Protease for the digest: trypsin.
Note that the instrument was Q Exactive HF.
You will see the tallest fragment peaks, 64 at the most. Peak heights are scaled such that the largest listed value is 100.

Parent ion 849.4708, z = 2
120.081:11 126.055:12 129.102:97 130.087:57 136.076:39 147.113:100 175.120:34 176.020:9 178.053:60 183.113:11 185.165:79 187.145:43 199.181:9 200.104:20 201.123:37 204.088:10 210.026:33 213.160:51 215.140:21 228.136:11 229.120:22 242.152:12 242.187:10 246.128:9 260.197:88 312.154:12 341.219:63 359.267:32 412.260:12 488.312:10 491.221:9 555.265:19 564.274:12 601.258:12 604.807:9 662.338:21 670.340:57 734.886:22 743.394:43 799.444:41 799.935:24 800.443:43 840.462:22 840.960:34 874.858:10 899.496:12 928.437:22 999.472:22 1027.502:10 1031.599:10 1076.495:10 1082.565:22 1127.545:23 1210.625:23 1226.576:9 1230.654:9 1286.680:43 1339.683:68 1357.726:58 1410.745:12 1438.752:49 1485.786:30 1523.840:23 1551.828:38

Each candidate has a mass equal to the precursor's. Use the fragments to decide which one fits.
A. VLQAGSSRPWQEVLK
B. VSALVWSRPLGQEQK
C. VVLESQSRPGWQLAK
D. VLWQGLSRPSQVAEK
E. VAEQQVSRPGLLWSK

VLQAGSSRPWQEVLK, candidate A. In terms of matched b and y ions, the counts are 20 for A, 5 for B, 6 for C, 6 for D and 3 for E.

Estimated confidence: 0.99
Peak labels: y1-H2O at 129.102, y1-NH3 at 130.087, y1 at 147.113, a2 at 185.165, internal QA at 200.104, internal EV-CO at 201.123, b2 at 213.160, internal EV at 229.120, internal LQ at 242.152, y2-H2O at 242.187, y2 at 260.197, b3 at 341.219, y3 at 359.267, b4 at 412.260, y4 at 488.312, b12 2+ at 670.340, y13-NH3 2+ at 734.886, y13 2+ at 743.394, b8 at 799.444, y14 2+ at 799.935, y14 2+ isotope at 800.443, precursor-H2O 2+ at 840.462, precursor-NH3 2+ at 840.960, y7 at 899.496, b10 at 1082.565, b11 at 1210.625, y11 at 1286.680, b12 at 1339.683, y12 at 1357.726, a13 at 1410.745, b13 at 1438.752, y13 at 1485.786, a14 at 1523.840, b14 at 1551.828